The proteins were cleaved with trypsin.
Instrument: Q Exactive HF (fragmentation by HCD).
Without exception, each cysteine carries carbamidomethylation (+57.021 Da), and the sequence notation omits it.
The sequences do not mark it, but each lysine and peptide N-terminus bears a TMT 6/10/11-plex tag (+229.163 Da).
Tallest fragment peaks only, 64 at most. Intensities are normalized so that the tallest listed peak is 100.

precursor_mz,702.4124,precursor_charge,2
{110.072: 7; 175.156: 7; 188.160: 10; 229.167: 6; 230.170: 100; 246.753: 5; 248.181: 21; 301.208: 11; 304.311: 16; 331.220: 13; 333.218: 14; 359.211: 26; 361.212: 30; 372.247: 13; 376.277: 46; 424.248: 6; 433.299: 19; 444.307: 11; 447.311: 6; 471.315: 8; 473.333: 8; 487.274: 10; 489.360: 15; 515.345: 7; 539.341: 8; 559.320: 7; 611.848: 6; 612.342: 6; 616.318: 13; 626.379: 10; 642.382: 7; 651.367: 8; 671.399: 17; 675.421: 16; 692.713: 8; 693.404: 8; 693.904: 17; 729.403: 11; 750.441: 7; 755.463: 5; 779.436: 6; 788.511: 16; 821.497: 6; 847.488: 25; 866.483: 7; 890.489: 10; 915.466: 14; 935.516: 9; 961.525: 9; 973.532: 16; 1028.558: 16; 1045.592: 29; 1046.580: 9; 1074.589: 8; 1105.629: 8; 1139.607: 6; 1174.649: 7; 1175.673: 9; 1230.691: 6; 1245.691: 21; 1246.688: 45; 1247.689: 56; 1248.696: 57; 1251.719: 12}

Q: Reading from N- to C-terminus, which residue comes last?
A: K (lysine).

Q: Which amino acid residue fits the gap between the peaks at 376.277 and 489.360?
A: Here the gap is 113.083, a match for leucine or isoleucine (L/I) with its residue mass of 113.084.

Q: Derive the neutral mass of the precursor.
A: 1402.810 Da, where the mass equals 2 times (m/z − 1.00728).

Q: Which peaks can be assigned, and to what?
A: 376.277 -> y1+ +K | 489.360 -> y2+ +L | 675.421 -> y4+ +GE | 788.511 -> y5+ +L | 359.211 -> b1+ +E | 487.274 -> b2+ +Q | 616.318 -> b3+ +E | 729.403 -> b4+ +L | 915.466 -> b6+ +GE | 1028.558 -> b7+ +L | 331.220 -> a1+ | 693.404 -> prec-H2O++ | 693.904 -> prec-NH3++ | 230.170 -> cleaved tag

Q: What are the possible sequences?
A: EQELGELK
Certainty: almost certain
Lower-ranked matches: -

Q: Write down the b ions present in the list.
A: b1, b2, b3, b4, b6 and b7.

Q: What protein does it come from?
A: Golgin subfamily A member 4 (Golga4, Q5U4E6), residues 1111 to 1118.

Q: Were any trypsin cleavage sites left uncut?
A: None.